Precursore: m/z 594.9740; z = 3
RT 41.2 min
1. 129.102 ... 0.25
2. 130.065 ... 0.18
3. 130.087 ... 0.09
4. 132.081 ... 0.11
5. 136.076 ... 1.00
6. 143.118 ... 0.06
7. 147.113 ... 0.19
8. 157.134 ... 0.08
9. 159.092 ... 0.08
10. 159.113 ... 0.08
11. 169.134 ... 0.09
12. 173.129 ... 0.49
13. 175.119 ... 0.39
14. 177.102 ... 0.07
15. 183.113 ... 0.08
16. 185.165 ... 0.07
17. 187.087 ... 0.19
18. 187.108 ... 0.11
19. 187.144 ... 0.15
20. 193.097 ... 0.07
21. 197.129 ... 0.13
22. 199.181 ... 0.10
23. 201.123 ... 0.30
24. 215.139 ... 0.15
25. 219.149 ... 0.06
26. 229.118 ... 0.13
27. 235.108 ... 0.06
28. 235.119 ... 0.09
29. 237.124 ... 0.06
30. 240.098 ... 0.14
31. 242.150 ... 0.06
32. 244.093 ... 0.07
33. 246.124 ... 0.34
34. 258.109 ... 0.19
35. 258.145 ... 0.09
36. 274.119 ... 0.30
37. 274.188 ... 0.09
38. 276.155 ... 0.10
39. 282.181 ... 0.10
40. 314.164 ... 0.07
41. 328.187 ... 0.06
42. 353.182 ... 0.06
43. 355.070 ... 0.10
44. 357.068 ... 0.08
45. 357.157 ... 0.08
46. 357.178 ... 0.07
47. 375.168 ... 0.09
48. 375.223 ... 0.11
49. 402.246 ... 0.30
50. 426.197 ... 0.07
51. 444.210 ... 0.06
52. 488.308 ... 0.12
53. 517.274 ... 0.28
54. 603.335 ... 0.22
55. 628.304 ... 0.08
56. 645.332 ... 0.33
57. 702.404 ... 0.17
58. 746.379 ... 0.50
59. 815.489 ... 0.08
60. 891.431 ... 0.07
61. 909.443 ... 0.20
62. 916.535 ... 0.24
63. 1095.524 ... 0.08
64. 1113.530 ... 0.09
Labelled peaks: immonium Y (136.076) | y6 (746.379) | a2 (173.129) | y1 (175.119) | y5 (645.332) | y3 (402.246) | b2 (201.123) | y4 (517.274) | y7 (909.443) | int. EQ (258.109) | int. EQ-H2O (240.098) | int. VE (229.118) | int. SV (187.108) | b3-H2O (282.181) | y2 (274.188) | y9 (1113.530) | b2-H2O (183.113) | y5-NH3 (628.304) | int. SV-CO (159.113) | y9-H2O (1095.524) | int. VEQ (357.178) | y5-H2O++ (314.164) | y7-H2O (891.431) | int. QD (244.093) | int. SVEQ (444.210) | int. QL (242.150)
Possible peptides:
1. ISVEQLGFYTQDQVR (confidence 99%)
Molecular formula: C79H123N21O26
Explained intensity: 53%
Bond coverage: 9 of 14
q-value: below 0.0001
From protein: Ferrioxamine B receptor (desA, B6ESH4)
Species: Aliivibrio salmonicida
Precursor neutral mass: 1781.900 Da
Order not shown by the fragments: I1-S2, V3-L6, G7-F8

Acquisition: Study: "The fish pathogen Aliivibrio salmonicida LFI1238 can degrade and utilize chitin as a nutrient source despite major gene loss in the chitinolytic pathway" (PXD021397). Species: Aliivibrio salmonicida LFI1238. Conditions of this sample: strain: LFI1238; medium: minimal medium with 1% beta-chitin as sole carbon source; time: mid-exponential phase. Digestion of the proteins employed trypsin. The fragmentation method was HCD, and the measurements were made on Q Exactive.